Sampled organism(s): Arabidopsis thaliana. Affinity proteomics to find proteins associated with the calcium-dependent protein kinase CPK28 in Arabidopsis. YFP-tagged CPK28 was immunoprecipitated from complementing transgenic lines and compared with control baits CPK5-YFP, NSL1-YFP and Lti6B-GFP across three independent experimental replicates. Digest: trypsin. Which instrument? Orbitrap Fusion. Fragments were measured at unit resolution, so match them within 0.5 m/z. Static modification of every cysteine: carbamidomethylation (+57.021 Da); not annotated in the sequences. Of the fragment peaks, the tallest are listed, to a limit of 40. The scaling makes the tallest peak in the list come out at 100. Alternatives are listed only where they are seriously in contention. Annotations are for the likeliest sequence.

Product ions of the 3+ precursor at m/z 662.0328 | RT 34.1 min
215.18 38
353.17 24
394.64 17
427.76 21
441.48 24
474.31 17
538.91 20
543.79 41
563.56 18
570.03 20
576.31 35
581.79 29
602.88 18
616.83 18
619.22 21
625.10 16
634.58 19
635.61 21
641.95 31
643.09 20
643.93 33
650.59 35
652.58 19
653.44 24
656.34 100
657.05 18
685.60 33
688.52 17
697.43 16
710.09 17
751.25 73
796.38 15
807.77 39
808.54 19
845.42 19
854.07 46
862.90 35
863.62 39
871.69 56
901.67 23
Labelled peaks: [(427.76, "y8 2+"), (616.83, "y12 2+"), (685.60, "y13 2+ +H"), (751.25, "y14 2+ +M"), (807.77, "y15 2+ +I"), (538.91, "y15 3+"), (871.69, "y16 2+ +Q"), (619.22, "y17 3+ +I"), (634.58, "b11 2+"), (862.90, "b16 2+"), (353.17, "b3-H2O"), (697.43, "b13-H2O 2+"), (215.18, "a2"), (656.34, "p-H2O 3+")]
Best candidate: EIQIMHHLAGHGSIVTIK
Confidence in the match: 0.90
Formula: C88H146N26O24S
Calculated monoisotopic mass: 1983.0724 Da
Precursor error: +2.1 ppm
Explained intensity: 45%